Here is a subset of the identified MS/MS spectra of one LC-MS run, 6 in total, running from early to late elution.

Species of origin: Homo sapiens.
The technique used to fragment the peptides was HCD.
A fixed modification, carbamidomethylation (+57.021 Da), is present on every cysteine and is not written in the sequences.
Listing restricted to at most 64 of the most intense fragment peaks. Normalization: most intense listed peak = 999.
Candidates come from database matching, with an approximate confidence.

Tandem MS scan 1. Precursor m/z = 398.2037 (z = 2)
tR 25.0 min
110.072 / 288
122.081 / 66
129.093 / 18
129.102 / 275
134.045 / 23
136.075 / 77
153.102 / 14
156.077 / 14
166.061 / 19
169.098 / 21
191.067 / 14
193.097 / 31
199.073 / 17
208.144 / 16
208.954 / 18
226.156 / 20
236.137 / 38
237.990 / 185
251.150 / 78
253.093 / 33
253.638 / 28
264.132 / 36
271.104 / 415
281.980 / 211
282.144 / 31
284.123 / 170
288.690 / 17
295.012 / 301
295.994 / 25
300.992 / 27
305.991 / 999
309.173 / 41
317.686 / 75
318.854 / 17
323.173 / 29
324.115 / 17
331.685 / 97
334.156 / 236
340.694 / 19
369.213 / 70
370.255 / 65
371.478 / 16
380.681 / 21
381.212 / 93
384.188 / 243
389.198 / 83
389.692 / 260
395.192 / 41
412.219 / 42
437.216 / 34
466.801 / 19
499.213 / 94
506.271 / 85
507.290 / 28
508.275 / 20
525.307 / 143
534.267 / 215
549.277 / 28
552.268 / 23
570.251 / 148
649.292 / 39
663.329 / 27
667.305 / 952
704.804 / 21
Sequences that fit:
1. KPADLHN(deam) (0.99)
Molecular formula: C34H54N10O12
Matched intensity: 55%
Cleavages seen: 6 of 6
Peak assignments:
imm H: 110.072
y1+: 134.045
PA internal: 169.098
b2-H2O+: 208.144
b2+: 226.156
LH internal: 251.150
y2-H2O+: 253.093
y2+: 271.104
PAD internal: 284.123
b6-NH3++: 323.173
b6++: 331.685
y6++: 334.156
y3+: 384.188
precursor-H2O++: 389.198
precursor-NH3++: 389.692
b4-NH3+: 395.192
b4+: 412.219
ADLH internal: 437.216
y4+: 499.213
b5-H2O+: 507.290
b5-NH3+: 508.275
b5+: 525.307
PADLH internal: 534.267
y5+: 570.251
y6-H2O+: 649.292
y6+: 667.305

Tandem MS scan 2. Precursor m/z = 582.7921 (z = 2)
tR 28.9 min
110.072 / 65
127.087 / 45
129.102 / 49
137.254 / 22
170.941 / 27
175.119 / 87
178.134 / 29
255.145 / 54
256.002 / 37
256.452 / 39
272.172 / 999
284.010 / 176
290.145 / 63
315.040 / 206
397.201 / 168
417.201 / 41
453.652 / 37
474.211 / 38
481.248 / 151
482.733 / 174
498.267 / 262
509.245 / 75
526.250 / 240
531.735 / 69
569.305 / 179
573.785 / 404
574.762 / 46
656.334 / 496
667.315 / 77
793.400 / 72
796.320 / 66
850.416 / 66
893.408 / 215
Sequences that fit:
1. LSNGHSAPEPR (0.99)
Molecular formula: C48H77N17O17
Matched intensity: 80%
Cleavages seen: 9 of 10
Peak assignments:
imm H: 110.072
y1+: 175.119
y2-NH3+: 255.145
y2+: 272.172
y7++: 397.201
y8-NH3++: 417.201
a5+: 481.248
y9++: 482.733
y4+: 498.267
b5+: 509.245
y10++: 526.250
y5+: 569.305
precursor-H2O++: 573.785
y6+: 656.334
b7+: 667.315
y7+: 793.400
y8+: 850.416
b9+: 893.408

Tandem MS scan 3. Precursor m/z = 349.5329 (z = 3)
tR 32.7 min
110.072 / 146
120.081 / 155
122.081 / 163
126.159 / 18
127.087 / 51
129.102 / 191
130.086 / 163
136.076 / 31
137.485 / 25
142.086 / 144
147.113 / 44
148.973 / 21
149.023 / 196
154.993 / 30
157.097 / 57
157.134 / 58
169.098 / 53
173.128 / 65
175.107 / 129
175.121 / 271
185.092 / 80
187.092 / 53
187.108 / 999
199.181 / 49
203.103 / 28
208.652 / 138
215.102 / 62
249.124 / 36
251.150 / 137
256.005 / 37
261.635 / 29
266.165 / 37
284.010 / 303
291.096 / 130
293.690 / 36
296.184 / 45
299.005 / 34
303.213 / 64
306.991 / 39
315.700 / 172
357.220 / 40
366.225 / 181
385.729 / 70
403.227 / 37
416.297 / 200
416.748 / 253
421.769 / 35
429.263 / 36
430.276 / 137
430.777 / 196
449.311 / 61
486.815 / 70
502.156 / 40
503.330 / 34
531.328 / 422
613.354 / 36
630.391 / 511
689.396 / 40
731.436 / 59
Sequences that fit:
1. N(deam)VTTVDLKR (0.99)
Molecular formula: C44H79N13O16
Matched intensity: 52%
Cleavages seen: 7 of 8
Peak assignments:
TT-CO internal: 175.107
y1+: 175.121
TT-H2O internal: 185.092
a2+: 187.108
TT internal: 203.103
y3++: 208.652
b2+: 215.102
y4++: 266.165
y2+: 303.213
y5++: 315.700
y6-H2O++: 357.220
y6++: 366.225
y3+: 416.297
y7++: 416.748
y4+: 531.328
y5+: 630.391
y6+: 731.436

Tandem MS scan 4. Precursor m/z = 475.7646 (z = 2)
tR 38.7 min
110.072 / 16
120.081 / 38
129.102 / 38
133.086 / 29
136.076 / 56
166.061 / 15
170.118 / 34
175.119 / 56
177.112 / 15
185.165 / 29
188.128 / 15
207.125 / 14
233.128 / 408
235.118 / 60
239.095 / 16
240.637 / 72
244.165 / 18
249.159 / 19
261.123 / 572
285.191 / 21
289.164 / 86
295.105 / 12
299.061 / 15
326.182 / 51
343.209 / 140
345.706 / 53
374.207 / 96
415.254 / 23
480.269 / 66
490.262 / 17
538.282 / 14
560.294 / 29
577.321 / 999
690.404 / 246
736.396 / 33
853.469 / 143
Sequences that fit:
1. PYLPHPAR (0.99)
Molecular formula: C45H67N13O10
Matched intensity: 89%
Cleavages seen: 6 of 7
Peak assignments:
imm H: 110.072
imm Y: 136.076
y1+: 175.119
PH-CO internal: 207.125
a2+: 233.128
PH internal: 235.118
y4++: 240.637
b2+: 261.123
y5++: 289.164
y3-NH3+: 326.182
y3+: 343.209
y6++: 345.706
b3+: 374.207
y4+: 480.269
y5-NH3+: 560.294
y5+: 577.321
y6+: 690.404
y7+: 853.469

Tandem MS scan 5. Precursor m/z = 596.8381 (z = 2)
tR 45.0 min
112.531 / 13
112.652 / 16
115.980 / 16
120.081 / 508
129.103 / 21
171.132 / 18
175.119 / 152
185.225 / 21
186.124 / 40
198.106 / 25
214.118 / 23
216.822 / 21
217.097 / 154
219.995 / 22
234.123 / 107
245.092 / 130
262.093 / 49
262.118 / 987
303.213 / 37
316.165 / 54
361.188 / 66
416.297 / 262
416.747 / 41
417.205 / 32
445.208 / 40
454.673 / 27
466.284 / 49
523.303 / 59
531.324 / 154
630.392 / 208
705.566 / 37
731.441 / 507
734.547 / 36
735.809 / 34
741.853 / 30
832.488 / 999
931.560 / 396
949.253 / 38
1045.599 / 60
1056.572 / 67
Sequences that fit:
1. FNVTTVDLKR (0.99)
Molecular formula: C53H89N15O16
Matched intensity: 87%
Cleavages seen: 9 of 9
Peak assignments:
imm F: 120.081
y1+: 175.119
NV-CO internal: 186.124
NV internal: 214.118
a2+: 234.123
b2-NH3+: 245.092
b2+: 262.118
y2+: 303.213
b3+: 361.188
y3+: 416.297
y7++: 416.747
b4-NH3+: 445.208
y8++: 466.284
y9++: 523.303
y4+: 531.324
y5+: 630.392
y6+: 731.441
y7+: 832.488
y8+: 931.560
y9+: 1045.599

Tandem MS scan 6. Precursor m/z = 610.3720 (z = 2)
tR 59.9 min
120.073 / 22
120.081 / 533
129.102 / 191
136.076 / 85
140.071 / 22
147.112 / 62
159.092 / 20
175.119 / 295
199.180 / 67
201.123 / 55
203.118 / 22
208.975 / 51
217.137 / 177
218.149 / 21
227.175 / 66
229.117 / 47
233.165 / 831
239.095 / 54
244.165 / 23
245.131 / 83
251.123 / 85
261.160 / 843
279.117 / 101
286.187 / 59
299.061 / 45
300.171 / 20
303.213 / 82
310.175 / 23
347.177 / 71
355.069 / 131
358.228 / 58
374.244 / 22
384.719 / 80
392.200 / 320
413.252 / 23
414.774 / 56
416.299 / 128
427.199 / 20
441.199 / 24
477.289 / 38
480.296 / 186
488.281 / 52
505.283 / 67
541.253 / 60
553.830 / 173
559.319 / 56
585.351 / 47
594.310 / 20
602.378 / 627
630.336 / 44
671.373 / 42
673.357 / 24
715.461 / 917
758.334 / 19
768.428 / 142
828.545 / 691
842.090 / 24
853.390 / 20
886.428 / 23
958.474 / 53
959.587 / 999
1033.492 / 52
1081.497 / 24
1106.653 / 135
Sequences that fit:
1. LFMILWLKGV (0.85)
2. something else (0.15)
Molecular formula: C62H98N12O11S
Matched intensity: 71%
Cleavages seen: 5 of 9
Peak assignments:
imm F: 120.081
imm W: 159.092
a2+: 233.165
FM-CO internal: 251.123
b2+: 261.160
FM internal: 279.117
LW internal: 300.171
y6++: 358.228
b3+: 392.200
y7++: 414.774
y8++: 480.296
b4+: 505.283
y9++: 553.830
y5-NH3+: 585.351
y5+: 602.378
y6+: 715.461
y7+: 828.545
y8+: 959.587
y9+: 1106.653